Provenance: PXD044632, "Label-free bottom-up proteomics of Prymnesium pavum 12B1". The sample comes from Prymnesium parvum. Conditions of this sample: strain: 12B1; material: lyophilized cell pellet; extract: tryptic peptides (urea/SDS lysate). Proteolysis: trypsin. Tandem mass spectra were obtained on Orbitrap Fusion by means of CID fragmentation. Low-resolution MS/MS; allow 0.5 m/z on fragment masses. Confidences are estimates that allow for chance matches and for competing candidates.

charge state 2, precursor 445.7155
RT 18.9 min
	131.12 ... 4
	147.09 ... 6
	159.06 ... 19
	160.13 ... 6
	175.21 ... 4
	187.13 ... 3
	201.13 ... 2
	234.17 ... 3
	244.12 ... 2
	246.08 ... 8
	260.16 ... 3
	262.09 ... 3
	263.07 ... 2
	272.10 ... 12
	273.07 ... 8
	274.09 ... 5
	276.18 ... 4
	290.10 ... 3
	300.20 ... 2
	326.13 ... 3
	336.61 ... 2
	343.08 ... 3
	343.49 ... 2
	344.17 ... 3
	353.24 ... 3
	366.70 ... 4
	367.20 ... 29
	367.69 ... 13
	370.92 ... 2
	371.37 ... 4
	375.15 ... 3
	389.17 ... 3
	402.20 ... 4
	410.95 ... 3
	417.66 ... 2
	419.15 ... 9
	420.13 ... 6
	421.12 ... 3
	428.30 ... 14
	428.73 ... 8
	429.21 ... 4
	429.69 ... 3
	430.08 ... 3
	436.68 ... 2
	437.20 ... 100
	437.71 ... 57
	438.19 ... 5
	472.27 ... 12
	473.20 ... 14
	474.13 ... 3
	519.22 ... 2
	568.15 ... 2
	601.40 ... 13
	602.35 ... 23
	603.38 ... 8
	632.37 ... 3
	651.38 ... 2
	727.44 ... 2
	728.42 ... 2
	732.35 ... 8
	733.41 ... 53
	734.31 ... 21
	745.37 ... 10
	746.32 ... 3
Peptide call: GTMEPVEK [99%]
Mods: none
Chemical formula: C37H63N9O14S
Precursor error: -5.7 ppm
Backbone bonds with an ion: 6 of 7
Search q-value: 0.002
From protein: Heat shock protein 70 (AB1Y20_016190, A0AB34IEN1)
Protein positions: 318-325
Species: Prymnesium parvum
Stretches of unproven order: G1-T2
Annotation: 159.06 b2, 601.40 y5, 472.27 y4, 272.10 b3-H2O, 419.15 b4, 732.35 y6, 147.09 y1, 366.70 y6 2+, 276.18 y2, 131.12 a2, 262.09 a3, 290.10 b3, 375.15 y3